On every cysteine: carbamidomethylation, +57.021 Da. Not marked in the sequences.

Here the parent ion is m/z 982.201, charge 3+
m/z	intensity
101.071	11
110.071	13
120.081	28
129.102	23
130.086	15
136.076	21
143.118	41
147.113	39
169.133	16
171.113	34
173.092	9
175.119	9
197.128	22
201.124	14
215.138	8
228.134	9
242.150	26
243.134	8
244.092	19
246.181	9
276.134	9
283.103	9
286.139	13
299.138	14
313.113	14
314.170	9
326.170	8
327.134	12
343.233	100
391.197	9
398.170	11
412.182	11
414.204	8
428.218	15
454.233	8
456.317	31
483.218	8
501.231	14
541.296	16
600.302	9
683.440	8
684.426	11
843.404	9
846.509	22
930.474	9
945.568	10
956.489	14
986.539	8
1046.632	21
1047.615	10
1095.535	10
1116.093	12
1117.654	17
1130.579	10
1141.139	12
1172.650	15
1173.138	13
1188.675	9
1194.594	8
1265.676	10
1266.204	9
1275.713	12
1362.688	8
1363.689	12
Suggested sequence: AVDQSVLLM[Oxidation]RPEAELSAATVYNLLPVK as its M+1 isotope
Confidence: 85%
Lower-ranked matches: n/a
Modifications: oxidation on M9 | Theoretical neutral mass: 2942.5787 Da | Backbone bonds with an ion: 16 of 26 | Measured neutral mass: 2943.581 Da (M+1 peak)
Ion assignments:
- 101.071: imm(Q)
- 129.102: y1-H2O
- 130.086: y1-NH3
- 136.076: imm(Y)
- 143.118: a2
- 147.113: y1
- 169.133: PV-CO internal
- 171.113: b2
- 173.092: AT internal
- 197.128: PV internal
- 201.124: LS internal
- 215.138: EL-CO internal
- 228.134: NL internal
- 243.134: EL internal
- 244.092: DQ internal
- 246.181: y2
- 286.139: b3
- 314.170: AEL internal
- 343.233: y3
- 391.197: YNL internal
- 414.204: b4
- 456.317: y4
- 483.218: b5-H2O
- 501.231: b5
- 600.302: b6
- 683.440: y6
- 846.509: y7
- 945.568: y8
- 956.489: b9-NH3
- 1046.632: y9
- 1116.093: y20(2+)
- 1117.654: y10
- 1172.650: y21(2+)
- 1265.676: y23(2+)
- 1275.713: y12

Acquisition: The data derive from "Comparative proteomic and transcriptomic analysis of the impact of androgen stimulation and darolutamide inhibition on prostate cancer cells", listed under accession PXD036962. Species of origin: Homo sapiens. Digestion enzyme: trypsin. MS/MS on Q Exactive Plus, fragmentation by HCD.